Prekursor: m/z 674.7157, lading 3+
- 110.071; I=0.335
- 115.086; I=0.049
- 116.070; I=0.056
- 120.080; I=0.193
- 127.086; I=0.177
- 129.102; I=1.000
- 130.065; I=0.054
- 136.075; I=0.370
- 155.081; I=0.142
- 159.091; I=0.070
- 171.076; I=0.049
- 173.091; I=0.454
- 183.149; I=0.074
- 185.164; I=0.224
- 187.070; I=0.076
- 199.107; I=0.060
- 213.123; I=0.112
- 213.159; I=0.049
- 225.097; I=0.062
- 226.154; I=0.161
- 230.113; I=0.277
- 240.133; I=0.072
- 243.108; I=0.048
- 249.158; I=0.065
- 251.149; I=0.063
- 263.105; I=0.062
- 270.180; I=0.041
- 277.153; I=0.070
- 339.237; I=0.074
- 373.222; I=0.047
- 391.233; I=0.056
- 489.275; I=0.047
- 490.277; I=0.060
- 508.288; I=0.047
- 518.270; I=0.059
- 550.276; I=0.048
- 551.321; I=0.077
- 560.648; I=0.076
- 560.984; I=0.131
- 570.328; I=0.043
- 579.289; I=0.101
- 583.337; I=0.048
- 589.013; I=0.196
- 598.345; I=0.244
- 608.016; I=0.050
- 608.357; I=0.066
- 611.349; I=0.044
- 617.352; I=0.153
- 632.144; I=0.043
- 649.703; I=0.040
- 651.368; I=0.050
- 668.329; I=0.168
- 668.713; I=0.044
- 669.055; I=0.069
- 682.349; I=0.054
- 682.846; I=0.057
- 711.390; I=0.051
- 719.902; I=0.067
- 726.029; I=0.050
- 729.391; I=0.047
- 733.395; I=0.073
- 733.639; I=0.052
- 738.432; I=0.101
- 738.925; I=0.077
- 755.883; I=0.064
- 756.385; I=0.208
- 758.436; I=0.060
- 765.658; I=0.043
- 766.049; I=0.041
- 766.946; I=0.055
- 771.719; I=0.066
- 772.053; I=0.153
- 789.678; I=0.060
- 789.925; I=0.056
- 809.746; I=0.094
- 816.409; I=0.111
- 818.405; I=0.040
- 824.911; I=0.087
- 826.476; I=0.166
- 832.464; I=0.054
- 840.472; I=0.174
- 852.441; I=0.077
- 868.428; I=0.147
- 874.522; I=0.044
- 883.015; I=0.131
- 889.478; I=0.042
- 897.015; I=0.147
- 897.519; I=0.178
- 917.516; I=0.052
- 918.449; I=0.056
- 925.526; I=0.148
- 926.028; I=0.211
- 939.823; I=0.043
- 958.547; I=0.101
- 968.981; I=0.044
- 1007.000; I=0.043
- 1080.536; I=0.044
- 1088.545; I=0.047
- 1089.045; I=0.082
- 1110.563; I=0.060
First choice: ITRRFTMELAKKGFIGPG
Posterior probability: 0.90
Also possible: -
Modified residues: none | Matched intensity: 22% | Bonds covered: 7 of 17 | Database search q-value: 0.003 | Measured neutral mass: 2021.125 Da | Order not shown by the fragments: I1-E8, A10-K12, P17-G18
Fragment assignments: 173.091 y2; 230.113 y3; 874.522 y9; 518.270 b8++; 738.432 b12++; 766.946 b13++; 840.472 b14++; 897.015 b15++; 925.526 b16++; 155.081 y2-H2O; 758.436 b6-NH3; 889.478 b7-NH3; 668.713 parent-H2O+++; 120.080 imm(F); 897.519 b15++ isotope; 926.028 b16++ isotope

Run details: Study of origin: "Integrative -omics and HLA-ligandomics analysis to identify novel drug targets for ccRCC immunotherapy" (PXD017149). The biological source of the sample is Homo sapiens. Recorded for this sample: material: tumor tissue; clinical group: clear cell renal cell carcinoma; extract: HLA class II peptides (Tü39 and L243 immunoprecipitation). These peptides were analyzed without prior protease digestion. The fragmentation method was HCD, and the measurements were made on LTQ Orbitrap.